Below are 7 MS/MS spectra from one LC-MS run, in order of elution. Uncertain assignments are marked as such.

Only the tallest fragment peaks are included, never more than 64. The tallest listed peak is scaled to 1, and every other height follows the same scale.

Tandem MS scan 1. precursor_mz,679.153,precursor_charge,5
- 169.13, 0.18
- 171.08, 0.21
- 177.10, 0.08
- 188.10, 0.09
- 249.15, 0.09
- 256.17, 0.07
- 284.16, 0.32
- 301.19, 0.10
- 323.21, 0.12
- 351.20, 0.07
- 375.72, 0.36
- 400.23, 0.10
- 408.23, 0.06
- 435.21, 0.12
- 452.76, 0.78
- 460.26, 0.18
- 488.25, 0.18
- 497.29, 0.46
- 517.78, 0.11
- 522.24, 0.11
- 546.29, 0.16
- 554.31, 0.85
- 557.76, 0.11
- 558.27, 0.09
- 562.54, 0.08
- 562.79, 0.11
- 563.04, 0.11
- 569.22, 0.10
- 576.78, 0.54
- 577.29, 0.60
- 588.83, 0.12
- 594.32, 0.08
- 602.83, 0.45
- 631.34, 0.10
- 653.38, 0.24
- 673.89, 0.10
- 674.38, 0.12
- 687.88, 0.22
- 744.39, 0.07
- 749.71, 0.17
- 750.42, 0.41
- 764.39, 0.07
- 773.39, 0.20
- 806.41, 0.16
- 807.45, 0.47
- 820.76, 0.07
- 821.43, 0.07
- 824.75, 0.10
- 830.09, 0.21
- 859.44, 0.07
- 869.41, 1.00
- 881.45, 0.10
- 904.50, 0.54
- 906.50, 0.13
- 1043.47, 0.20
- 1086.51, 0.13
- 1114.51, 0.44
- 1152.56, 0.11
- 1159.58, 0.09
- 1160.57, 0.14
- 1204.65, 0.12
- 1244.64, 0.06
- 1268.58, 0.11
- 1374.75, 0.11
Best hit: unknown

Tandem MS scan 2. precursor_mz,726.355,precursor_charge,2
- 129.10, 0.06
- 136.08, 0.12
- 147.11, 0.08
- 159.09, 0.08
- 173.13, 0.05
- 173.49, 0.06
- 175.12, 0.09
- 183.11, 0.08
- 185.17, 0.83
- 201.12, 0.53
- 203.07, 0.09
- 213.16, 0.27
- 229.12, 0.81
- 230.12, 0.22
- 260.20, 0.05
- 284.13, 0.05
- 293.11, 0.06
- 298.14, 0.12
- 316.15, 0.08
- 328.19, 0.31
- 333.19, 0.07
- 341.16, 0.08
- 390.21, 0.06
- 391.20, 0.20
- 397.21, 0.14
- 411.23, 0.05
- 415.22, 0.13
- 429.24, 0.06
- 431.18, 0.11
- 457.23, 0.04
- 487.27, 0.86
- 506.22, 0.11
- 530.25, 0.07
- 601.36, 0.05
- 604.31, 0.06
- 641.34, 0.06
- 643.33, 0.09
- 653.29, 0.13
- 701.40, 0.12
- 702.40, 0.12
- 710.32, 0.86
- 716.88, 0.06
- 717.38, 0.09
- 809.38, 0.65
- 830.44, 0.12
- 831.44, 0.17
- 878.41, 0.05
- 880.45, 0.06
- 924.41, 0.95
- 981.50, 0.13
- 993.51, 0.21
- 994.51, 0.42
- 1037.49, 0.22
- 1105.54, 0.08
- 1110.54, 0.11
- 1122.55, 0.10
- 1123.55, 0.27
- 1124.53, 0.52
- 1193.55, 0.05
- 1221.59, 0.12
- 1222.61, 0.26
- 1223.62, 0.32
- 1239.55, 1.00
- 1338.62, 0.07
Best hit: LVDSLDVGFDTS(fo)R (moderate) or LVDSLDVGFDT(fo)SR (very low)
Same sequence; the site is what is uncertain.
Peak identities for the leading candidate:
- 129.10, 0.06 n/a
- 136.08, 0.12 n/a
- 147.11, 0.08 n/a
- 159.09, 0.08 n/a
- 173.13, 0.05 internal SL-CO
- 173.49, 0.06 n/a
- 175.12, 0.09 y1
- 183.11, 0.08 internal SL-H2O
- 185.17, 0.83 a2
- 201.12, 0.53 internal SL
- 203.07, 0.09 internal DS
- 213.16, 0.27 b2
- 229.12, 0.81 internal LD
- 230.12, 0.22 n/a
- 260.20, 0.05 n/a
- 284.13, 0.05 n/a
- 293.11, 0.06 n/a
- 298.14, 0.12 internal DSL-H2O
- 316.15, 0.08 internal DSL
- 328.19, 0.31 b3
- 333.19, 0.07 n/a
- 341.16, 0.08 n/a
- 390.21, 0.06 n/a
- 391.20, 0.20 y3
- 397.21, 0.14 b4-H2O
- 411.23, 0.05 n/a
- 415.22, 0.13 b4
- 429.24, 0.06 n/a
- 431.18, 0.11 internal DSLD
- 457.23, 0.04 n/a
- 487.27, 0.86 n/a
- 506.22, 0.11 y4
- 530.25, 0.07 n/a
- 601.36, 0.05 n/a
- 604.31, 0.06 n/a
- 641.34, 0.06 n/a
- 643.33, 0.09 b6
- 653.29, 0.13 y5
- 701.40, 0.12 n/a
- 702.40, 0.12 n/a
- 710.32, 0.86 y6
- 716.88, 0.06 n/a
- 717.38, 0.09 n/a
- 809.38, 0.65 y7
- 830.44, 0.12 n/a
- 831.44, 0.17 n/a
- 878.41, 0.05 n/a
- 880.45, 0.06 n/a
- 924.41, 0.95 y8
- 981.50, 0.13 n/a
- 993.51, 0.21 n/a
- 994.51, 0.42 n/a
- 1037.49, 0.22 y9
- 1105.54, 0.08 n/a
- 1110.54, 0.11 n/a
- 1122.55, 0.10 n/a
- 1123.55, 0.27 n/a
- 1124.53, 0.52 y10
- 1193.55, 0.05 n/a
- 1221.59, 0.12 n/a
- 1222.61, 0.26 n/a
- 1223.62, 0.32 n/a
- 1239.55, 1.00 y11
- 1338.62, 0.07 y12

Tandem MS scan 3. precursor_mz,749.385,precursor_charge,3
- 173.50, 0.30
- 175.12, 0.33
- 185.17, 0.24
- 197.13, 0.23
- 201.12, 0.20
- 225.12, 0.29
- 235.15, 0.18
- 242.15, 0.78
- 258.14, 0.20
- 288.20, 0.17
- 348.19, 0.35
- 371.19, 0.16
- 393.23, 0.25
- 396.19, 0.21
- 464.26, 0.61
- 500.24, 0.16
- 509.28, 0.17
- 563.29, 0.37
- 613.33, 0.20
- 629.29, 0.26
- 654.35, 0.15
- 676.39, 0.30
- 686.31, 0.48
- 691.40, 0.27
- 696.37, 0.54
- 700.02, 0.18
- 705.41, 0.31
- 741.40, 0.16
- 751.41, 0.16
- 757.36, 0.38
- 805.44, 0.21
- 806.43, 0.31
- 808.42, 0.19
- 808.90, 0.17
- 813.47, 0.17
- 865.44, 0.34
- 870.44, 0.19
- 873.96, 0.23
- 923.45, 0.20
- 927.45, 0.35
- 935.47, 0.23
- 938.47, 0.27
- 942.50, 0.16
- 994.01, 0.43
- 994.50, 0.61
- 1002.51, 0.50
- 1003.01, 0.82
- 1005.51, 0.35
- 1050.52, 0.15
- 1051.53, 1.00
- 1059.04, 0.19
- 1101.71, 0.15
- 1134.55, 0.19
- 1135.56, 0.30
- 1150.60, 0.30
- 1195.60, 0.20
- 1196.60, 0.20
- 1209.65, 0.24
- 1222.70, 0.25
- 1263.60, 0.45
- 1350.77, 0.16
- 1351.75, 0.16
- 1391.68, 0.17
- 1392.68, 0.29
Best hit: LQEEIQLKEEAENNLAAFR selected as M+1 (low) or LQEEIQ(deam)LKEEAENNLAAFR (very low)
The extra dalton could be deamidation or an isotope peak.
Peak identities for the leading candidate:
- 173.50, 0.30 n/a
- 175.12, 0.33 y1
- 185.17, 0.24 n/a
- 197.13, 0.23 n/a
- 201.12, 0.20 n/a
- 225.12, 0.29 b2-NH3
- 235.15, 0.18 n/a
- 242.15, 0.78 b2
- 258.14, 0.20 n/a
- 288.20, 0.17 n/a
- 348.19, 0.35 n/a
- 371.19, 0.16 b3
- 393.23, 0.25 y3
- 396.19, 0.21 n/a
- 464.26, 0.61 y4
- 500.24, 0.16 b4
- 509.28, 0.17 n/a
- 563.29, 0.37 n/a
- 613.33, 0.20 b5
- 629.29, 0.26 n/a
- 654.35, 0.15 n/a
- 676.39, 0.30 n/a
- 686.31, 0.48 n/a
- 691.40, 0.27 y6
- 696.37, 0.54 n/a
- 700.02, 0.18 n/a
- 705.41, 0.31 n/a
- 741.40, 0.16 n/a
- 751.41, 0.16 n/a
- 757.36, 0.38 n/a
- 805.44, 0.21 y7
- 806.43, 0.31 n/a
- 808.42, 0.19 y14-NH3^2
- 808.90, 0.17 n/a
- 813.47, 0.17 n/a
- 865.44, 0.34 n/a
- 870.44, 0.19 n/a
- 873.96, 0.23 n/a
- 923.45, 0.20 n/a
- 927.45, 0.35 n/a
- 935.47, 0.23 n/a
- 938.47, 0.27 n/a
- 942.50, 0.16 n/a
- 994.01, 0.43 n/a
- 994.50, 0.61 n/a
- 1002.51, 0.50 y17^2
- 1003.01, 0.82 y17^2+i
- 1005.51, 0.35 y9
- 1050.52, 0.15 n/a
- 1051.53, 1.00 n/a
- 1059.04, 0.19 n/a
- 1101.71, 0.15 n/a
- 1134.55, 0.19 y10
- 1135.56, 0.30 y10+i
- 1150.60, 0.30 n/a
- 1195.60, 0.20 n/a
- 1196.60, 0.20 n/a
- 1209.65, 0.24 n/a
- 1222.70, 0.25 n/a
- 1263.60, 0.45 y11
- 1350.77, 0.16 n/a
- 1351.75, 0.16 n/a
- 1391.68, 0.17 y12
- 1392.68, 0.29 y12+i

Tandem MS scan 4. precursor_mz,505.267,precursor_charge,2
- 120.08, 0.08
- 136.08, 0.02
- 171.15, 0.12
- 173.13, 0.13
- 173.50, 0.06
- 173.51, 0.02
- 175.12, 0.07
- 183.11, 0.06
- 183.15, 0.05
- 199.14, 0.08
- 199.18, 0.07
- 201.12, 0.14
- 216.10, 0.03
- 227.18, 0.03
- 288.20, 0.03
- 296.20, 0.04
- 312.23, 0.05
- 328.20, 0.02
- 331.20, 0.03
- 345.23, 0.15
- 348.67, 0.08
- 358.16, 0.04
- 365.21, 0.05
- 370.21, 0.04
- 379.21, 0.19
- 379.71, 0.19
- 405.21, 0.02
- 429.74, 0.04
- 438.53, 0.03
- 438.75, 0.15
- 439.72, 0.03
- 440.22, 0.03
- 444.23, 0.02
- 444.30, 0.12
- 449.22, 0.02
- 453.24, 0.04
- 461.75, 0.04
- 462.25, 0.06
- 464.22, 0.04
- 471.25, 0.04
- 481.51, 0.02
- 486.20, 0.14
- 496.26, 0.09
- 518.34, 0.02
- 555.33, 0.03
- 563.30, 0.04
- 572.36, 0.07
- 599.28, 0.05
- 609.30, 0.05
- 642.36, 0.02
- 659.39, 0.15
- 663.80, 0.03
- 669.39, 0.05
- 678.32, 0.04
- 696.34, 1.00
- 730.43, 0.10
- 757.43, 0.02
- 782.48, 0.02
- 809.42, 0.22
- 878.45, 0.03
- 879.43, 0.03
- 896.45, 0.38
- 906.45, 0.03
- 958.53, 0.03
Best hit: ISLSFSSP(ox)R (moderate)
Peak identities:
- 120.08, 0.08 immonium F
- 136.08, 0.02 n/a
- 171.15, 0.12 n/a
- 173.13, 0.13 a2
- 173.50, 0.06 n/a
- 173.51, 0.02 n/a
- 175.12, 0.07 y1
- 183.11, 0.06 b2-H2O
- 183.15, 0.05 n/a
- 199.14, 0.08 n/a
- 199.18, 0.07 n/a
- 201.12, 0.14 b2
- 216.10, 0.03 n/a
- 227.18, 0.03 n/a
- 288.20, 0.03 n/a
- 296.20, 0.04 b3-H2O
- 312.23, 0.05 n/a
- 328.20, 0.02 n/a
- 331.20, 0.03 n/a
- 345.23, 0.15 n/a
- 348.67, 0.08 y6^2
- 358.16, 0.04 n/a
- 365.21, 0.05 n/a
- 370.21, 0.04 n/a
- 379.21, 0.19 n/a
- 379.71, 0.19 n/a
- 405.21, 0.02 y7^2
- 429.74, 0.04 n/a
- 438.53, 0.03 n/a
- 438.75, 0.15 n/a
- 439.72, 0.03 n/a
- 440.22, 0.03 y8-NH3^2
- 444.23, 0.02 n/a
- 444.30, 0.12 n/a
- 449.22, 0.02 n/a
- 453.24, 0.04 n/a
- 461.75, 0.04 n/a
- 462.25, 0.06 n/a
- 464.22, 0.04 n/a
- 471.25, 0.04 n/a
- 481.51, 0.02 n/a
- 486.20, 0.14 n/a
- 496.26, 0.09 n/a
- 518.34, 0.02 n/a
- 555.33, 0.03 n/a
- 563.30, 0.04 n/a
- 572.36, 0.07 n/a
- 599.28, 0.05 n/a
- 609.30, 0.05 y5
- 642.36, 0.02 n/a
- 659.39, 0.15 n/a
- 663.80, 0.03 n/a
- 669.39, 0.05 n/a
- 678.32, 0.04 y6-H2O
- 696.34, 1.00 y6
- 730.43, 0.10 n/a
- 757.43, 0.02 n/a
- 782.48, 0.02 n/a
- 809.42, 0.22 y7
- 878.45, 0.03 y8-H2O
- 879.43, 0.03 y8-NH3
- 896.45, 0.38 y8
- 906.45, 0.03 n/a
- 958.53, 0.03 n/a

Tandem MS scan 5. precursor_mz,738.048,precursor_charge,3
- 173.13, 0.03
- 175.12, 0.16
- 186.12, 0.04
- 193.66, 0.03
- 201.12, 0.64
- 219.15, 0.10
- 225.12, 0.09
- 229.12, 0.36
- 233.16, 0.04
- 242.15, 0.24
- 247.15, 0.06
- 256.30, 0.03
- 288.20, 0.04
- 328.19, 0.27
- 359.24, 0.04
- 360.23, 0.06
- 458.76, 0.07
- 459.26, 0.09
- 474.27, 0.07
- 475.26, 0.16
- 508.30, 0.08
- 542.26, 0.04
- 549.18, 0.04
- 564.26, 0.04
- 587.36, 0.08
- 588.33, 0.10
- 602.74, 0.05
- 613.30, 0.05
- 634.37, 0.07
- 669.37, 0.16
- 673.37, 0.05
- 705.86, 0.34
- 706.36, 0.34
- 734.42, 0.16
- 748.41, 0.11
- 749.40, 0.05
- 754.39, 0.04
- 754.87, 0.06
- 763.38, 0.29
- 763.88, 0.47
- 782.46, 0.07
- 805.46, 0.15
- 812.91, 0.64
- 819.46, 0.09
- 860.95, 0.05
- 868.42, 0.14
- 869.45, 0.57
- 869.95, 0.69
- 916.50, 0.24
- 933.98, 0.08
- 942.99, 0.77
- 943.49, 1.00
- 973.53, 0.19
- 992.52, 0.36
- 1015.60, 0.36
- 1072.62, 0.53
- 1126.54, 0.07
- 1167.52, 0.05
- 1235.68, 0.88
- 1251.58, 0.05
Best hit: DIVFLVDGSSALGPANFQAIR with a sodium ion in place of a proton (+21.982 Da); the site is not settled (high)
Peak identities:
- 173.13, 0.03 n/a
- 175.12, 0.16 y1
- 186.12, 0.04 n/a
- 193.66, 0.03 n/a
- 201.12, 0.64 a2
- 219.15, 0.10 internal VF-CO
- 225.12, 0.09 n/a
- 229.12, 0.36 b2
- 233.16, 0.04 n/a
- 242.15, 0.24 internal ALG
- 247.15, 0.06 internal VF
- 256.30, 0.03 n/a
- 288.20, 0.04 y2
- 328.19, 0.27 b3
- 359.24, 0.04 y3
- 360.23, 0.06 n/a
- 458.76, 0.07 y8^2
- 459.26, 0.09 n/a
- 474.27, 0.07 n/a
- 475.26, 0.16 b4
- 508.30, 0.08 n/a
- 542.26, 0.04 n/a
- 549.18, 0.04 n/a
- 564.26, 0.04 n/a
- 587.36, 0.08 n/a
- 588.33, 0.10 n/a
- 602.74, 0.05 n/a
- 613.30, 0.05 n/a
- 634.37, 0.07 y5
- 669.37, 0.16 n/a
- 673.37, 0.05 n/a
- 705.86, 0.34 n/a
- 706.36, 0.34 n/a
- 734.42, 0.16 n/a
- 748.41, 0.11 y6
- 749.40, 0.05 n/a
- 754.39, 0.04 n/a
- 754.87, 0.06 y15-NH3^2
- 763.38, 0.29 y15^2
- 763.88, 0.47 y15^2+i
- 782.46, 0.07 n/a
- 805.46, 0.15 n/a
- 812.91, 0.64 y16^2
- 819.46, 0.09 y7
- 860.95, 0.05 y17-NH3^2
- 868.42, 0.14 n/a
- 869.45, 0.57 y17^2
- 869.95, 0.69 y17^2+i
- 916.50, 0.24 y8
- 933.98, 0.08 y18-H2O^2
- 942.99, 0.77 y18^2
- 943.49, 1.00 y18^2+i
- 973.53, 0.19 y9
- 992.52, 0.36 y19^2
- 1015.60, 0.36 n/a
- 1072.62, 0.53 n/a
- 1126.54, 0.07 b11
- 1167.52, 0.05 n/a
- 1235.68, 0.88 n/a
- 1251.58, 0.05 n/a

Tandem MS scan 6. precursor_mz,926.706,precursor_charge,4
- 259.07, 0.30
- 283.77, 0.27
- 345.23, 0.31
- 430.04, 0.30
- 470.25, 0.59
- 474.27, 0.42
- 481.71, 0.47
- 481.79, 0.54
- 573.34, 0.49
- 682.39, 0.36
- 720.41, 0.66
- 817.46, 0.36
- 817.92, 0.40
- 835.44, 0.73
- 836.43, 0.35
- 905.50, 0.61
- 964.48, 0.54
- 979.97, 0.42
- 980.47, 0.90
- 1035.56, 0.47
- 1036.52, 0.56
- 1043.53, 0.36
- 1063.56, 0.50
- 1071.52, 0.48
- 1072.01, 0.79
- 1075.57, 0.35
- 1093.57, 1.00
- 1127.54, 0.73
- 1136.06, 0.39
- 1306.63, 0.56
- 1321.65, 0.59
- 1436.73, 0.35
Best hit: K(cm)IEFEQFLPMLQAISNNKDQGSYEDFVEGLR (very low)
Peak identities:
- 259.07, 0.30 n/a
- 283.77, 0.27 n/a
- 345.23, 0.31 y3
- 430.04, 0.30 n/a
- 470.25, 0.59 internal PMLQ
- 474.27, 0.42 y4
- 481.71, 0.47 n/a
- 481.79, 0.54 n/a
- 573.34, 0.49 y5
- 682.39, 0.36 n/a
- 720.41, 0.66 y6
- 817.46, 0.36 n/a
- 817.92, 0.40 n/a
- 835.44, 0.73 y7
- 836.43, 0.35 n/a
- 905.50, 0.61 n/a
- 964.48, 0.54 y8
- 979.97, 0.42 n/a
- 980.47, 0.90 b7
- 1035.56, 0.47 n/a
- 1036.52, 0.56 n/a
- 1043.53, 0.36 y27^3
- 1063.56, 0.50 n/a
- 1071.52, 0.48 y19^2
- 1072.01, 0.79 y19^2+i
- 1075.57, 0.35 n/a
- 1093.57, 1.00 b8
- 1127.54, 0.73 y9
- 1136.06, 0.39 n/a
- 1306.63, 0.56 n/a
- 1321.65, 0.59 b10
- 1436.73, 0.35 n/a

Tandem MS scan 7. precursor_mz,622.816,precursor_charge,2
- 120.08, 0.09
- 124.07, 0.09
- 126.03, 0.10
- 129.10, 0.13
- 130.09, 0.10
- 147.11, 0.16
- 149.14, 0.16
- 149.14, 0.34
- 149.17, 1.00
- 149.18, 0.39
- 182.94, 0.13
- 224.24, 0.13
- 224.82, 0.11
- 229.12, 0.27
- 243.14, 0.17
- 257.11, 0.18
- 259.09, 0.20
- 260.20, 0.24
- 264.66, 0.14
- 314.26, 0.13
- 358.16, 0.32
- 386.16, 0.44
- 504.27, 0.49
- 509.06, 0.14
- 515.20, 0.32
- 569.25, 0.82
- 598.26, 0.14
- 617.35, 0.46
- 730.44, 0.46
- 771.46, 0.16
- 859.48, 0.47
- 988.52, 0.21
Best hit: (fo)-DIEEIIDELK (high)
Molecular formula: C54H89N11O22
Theoretical neutral mass: 1243.6184 Da
Share of listed intensity explained: 53%
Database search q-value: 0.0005
Residues the ladder does not order: D1-I2, D7-E8
Peak identities:
- 120.08, 0.09 n/a
- 124.07, 0.09 n/a
- 126.03, 0.10 n/a
- 129.10, 0.13 y1-H2O
- 130.09, 0.10 y1-NH3
- 147.11, 0.16 y1
- 149.14, 0.16 n/a
- 149.14, 0.34 n/a
- 149.17, 1.00 n/a
- 149.18, 0.39 n/a
- 182.94, 0.13 n/a
- 224.24, 0.13 n/a
- 224.82, 0.11 n/a
- 229.12, 0.27 a2
- 243.14, 0.17 internal IE
- 257.11, 0.18 b2
- 259.09, 0.20 internal EE
- 260.20, 0.24 y2
- 264.66, 0.14 n/a
- 314.26, 0.13 n/a
- 358.16, 0.32 a3
- 386.16, 0.44 b3
- 504.27, 0.49 y4
- 509.06, 0.14 n/a
- 515.20, 0.32 b4
- 569.25, 0.82 n/a
- 598.26, 0.14 n/a
- 617.35, 0.46 y5
- 730.44, 0.46 y6
- 771.46, 0.16 n/a
- 859.48, 0.47 y7
- 988.52, 0.21 y8

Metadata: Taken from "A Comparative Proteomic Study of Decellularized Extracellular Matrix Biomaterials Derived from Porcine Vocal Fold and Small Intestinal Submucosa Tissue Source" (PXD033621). Species sampled: Sus scrofa. Experimental condition: material: vocal fold; treatment: decellularized. The digest was prepared with trypsin. Instrument | Orbitrap Fusion.